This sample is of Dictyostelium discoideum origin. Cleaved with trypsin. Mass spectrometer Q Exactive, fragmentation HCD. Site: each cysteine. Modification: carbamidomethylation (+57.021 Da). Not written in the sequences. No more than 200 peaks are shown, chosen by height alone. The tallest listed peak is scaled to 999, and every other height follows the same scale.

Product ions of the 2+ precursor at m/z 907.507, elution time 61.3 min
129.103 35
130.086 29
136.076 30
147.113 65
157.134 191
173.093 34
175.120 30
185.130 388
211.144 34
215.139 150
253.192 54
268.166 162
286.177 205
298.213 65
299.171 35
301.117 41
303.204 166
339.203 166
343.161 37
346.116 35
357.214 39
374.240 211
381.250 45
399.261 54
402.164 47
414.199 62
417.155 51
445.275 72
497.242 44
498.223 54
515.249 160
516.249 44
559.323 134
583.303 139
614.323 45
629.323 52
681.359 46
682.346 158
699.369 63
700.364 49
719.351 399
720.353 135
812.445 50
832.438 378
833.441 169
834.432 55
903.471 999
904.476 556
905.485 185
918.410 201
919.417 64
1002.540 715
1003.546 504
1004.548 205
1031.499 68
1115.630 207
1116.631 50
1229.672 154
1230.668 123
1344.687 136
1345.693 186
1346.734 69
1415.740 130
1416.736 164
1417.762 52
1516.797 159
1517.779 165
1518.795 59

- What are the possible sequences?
  1. LAITADNLVALCNAAGVK: firm, 99%

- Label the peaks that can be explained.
  y1 = 147.11, y3 = 303.20, y4 = 374.24, y5 = 445.28, y6 = 559.32, y7 = 719.35, y8 = 832.44, y9 = 903.47, y10 = 1002.54, y11 = 1115.63, y12 = 1229.67, y13 = 1344.69, y14 = 1415.74, y15 = 1516.80, b2 = 185.13, b3 = 298.21, b4 = 399.26, b7 = 699.37, b8 = 812.45, y1-H2O = 129.10, y1-NH3 = 130.09, y3-NH3 = 286.18, y4-NH3 = 357.21, b4-H2O = 381.25, b7-H2O = 681.36, b7-NH3 = 682.35, a2 = 157.13, internal TA = 173.09, internal IT = 215.14, internal AAGV = 299.17, internal ADN = 301.12, internal DNL = 343.16, internal CNA = 346.12, internal TADN = 402.16, internal ADNL = 414.20, internal CNAA = 417.16, y7 M+1 = 720.35, y8 M+1 = 833.44, y9 M+1 = 904.48, y9 M+2 = 905.49, y10 M+1 = 1003.55, y10 M+2 = 1004.55, y11 M+1 = 1116.63, y12 M+1 = 1230.67, y13 M+1 = 1345.69, y14 M+1 = 1416.74

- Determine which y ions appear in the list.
  y1, y3, y4, y5, y6, y7, y8, y9, y10, y11, y12, y13, y14 and y15.